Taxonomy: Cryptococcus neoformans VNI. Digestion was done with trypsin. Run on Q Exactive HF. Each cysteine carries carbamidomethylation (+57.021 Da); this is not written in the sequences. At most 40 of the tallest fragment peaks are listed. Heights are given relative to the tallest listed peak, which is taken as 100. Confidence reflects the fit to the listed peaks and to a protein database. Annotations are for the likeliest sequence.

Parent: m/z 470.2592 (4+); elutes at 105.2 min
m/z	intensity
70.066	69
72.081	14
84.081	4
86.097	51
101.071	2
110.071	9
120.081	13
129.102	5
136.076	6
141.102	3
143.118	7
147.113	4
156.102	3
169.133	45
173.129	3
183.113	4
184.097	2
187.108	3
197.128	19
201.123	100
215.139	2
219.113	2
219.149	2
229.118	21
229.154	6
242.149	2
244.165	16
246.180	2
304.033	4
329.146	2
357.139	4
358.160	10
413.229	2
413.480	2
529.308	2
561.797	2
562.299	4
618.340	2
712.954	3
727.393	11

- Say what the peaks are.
  147.113 = y1 +K; 244.165 = y2 +P; 187.108 = y3(2+) +E; 529.308 = y4 +R; 561.797 = y9(2+); 618.340 = y10(2+) +L; 727.393 = y12(2+) +FA; 413.229 = y14(4+) +PV; 229.118 = b2 +DL; 129.102 = y1-18; 201.123 = a2; 169.133 = internal PV-28; 197.128 = internal PV; 219.113 = internal FA; 70.066 = imm. P; 72.081 = imm. V; 84.081 = imm. K-17; 86.097 = imm. L/I; 110.071 = imm. H; 120.081 = imm. F; 413.480 = y14(4+) iso1

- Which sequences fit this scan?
  * DLPVFALHLDLDREPK	0.99